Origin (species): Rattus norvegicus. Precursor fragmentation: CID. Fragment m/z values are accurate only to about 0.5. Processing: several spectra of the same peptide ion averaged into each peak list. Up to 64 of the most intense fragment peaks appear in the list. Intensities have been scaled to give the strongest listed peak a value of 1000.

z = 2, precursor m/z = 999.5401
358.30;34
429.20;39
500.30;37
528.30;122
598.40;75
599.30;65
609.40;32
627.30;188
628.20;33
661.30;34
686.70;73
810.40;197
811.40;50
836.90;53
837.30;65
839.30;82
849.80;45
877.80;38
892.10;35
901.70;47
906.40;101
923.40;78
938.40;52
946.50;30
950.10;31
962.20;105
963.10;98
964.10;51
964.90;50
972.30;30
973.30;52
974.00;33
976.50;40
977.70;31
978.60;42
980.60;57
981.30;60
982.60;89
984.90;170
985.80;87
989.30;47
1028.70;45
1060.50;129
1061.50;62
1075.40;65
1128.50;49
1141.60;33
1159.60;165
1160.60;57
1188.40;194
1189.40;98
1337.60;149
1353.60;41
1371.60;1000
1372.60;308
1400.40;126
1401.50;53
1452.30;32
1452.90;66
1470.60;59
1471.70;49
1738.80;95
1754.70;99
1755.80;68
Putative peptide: VPEMAVPDVHLPDIQLPK - high, 99%
Modified residues: none
Elemental formula: C91H148N22O26S
Theoretical neutral mass: 1997.0656 Da
Intensity explained: 64%
Residues whose order the peaks leave open: P2-E3, M4-A5, P7-D8, P12-D13, I14-L16, P17-K18
Peak identities:
| m/z | ion |
|---|---|
| 1371.60 | y12 |
| 1372.60 | y12+i |
| 810.40 | y7 |
| 1188.40 | b11 |
| 627.30 | b6 |
| 1159.60 | y10 |
| 1060.50 | y9 |
| 1400.40 | b13 |
| 528.30 | b5 |
| 906.40 | y8-NH3 |
| 1754.70 | b16 |
| 1189.40 | b11+i |
| 839.30 | b8 |
| 923.40 | y8 |
| 598.40 | y5 |
| 1755.80 | b16+i |
| 1075.40 | b10 |
| 1061.50 | y9+i |
| 1470.60 | y13 |
| 1401.50 | b13+i |
| 836.90 | y15(2+) |
| 938.40 | b9 |
| 1471.70 | y13+i |
| 1353.60 | y12-H2O |
| 429.20 | a4 |
| 500.30 | a5 |
| 1141.60 | y10-H2O |
| 628.20 | b6+i |
| 609.40 | b6-H2O |
| 950.10 | y17(2+) |